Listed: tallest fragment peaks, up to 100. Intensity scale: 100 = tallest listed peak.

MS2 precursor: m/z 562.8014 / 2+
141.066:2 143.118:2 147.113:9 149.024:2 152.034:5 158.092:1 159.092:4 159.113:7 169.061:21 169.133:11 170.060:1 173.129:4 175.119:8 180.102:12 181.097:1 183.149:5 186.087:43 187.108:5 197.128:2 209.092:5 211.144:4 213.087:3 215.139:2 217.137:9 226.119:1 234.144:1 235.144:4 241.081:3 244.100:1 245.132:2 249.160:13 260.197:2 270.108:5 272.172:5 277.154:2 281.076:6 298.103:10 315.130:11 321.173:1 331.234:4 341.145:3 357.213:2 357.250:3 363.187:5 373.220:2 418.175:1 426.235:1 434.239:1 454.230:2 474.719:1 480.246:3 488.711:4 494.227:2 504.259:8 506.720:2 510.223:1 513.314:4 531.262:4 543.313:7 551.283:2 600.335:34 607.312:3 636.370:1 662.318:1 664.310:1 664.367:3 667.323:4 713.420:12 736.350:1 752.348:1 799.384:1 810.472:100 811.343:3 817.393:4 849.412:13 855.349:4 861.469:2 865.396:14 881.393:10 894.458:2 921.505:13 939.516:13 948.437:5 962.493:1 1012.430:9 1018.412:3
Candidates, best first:
1. GQEPLGPDALK: 99%
PTMs: none
Formula: C49H81N13O17
Monoisotopic mass: 1123.5873 Da
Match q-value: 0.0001
Protein: Ribosome quality control complex subunit TCF25 (Tcf25, Q8R3L2)
Protein positions: 15-25
Order taken from the database: G1-Q2, P7-D8
Matched peaks: 147.113 (y1) | 260.197 (y2) | 331.234 (y3) | 543.313 (y5) | 600.335 (y6) | 713.420 (y7) | 357.213 (y7++) | 810.472 (y8) | 939.516 (y9) | 186.087 (b2) | 315.130 (b3) | 921.505 (y9-H2O) | 169.061 (b2-NH3) | 298.103 (b3-NH3) | 662.318 (b7-NH3) | 158.092 (a2) | 183.149 (int. PL-CO) | 211.144 (int. PL) | 213.087 (int. PD) | 270.108 (int. GPD) | 341.145 (int. GPDA) | 480.246 (int. PLGPD) | 551.283 (int. PLGPDA)

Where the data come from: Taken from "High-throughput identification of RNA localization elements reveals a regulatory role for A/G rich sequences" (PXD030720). Organism of origin: Mus musculus. Recorded for this sample: material: RNA pull-down eluate from differentiated neuronal cell lysate; extract: desthiobiotinylated RNA affinity purification. Protein cleavage by trypsin. Instrument of acquisition: Q Exactive HF. Note that fragments of known charge are reported as if singly charged.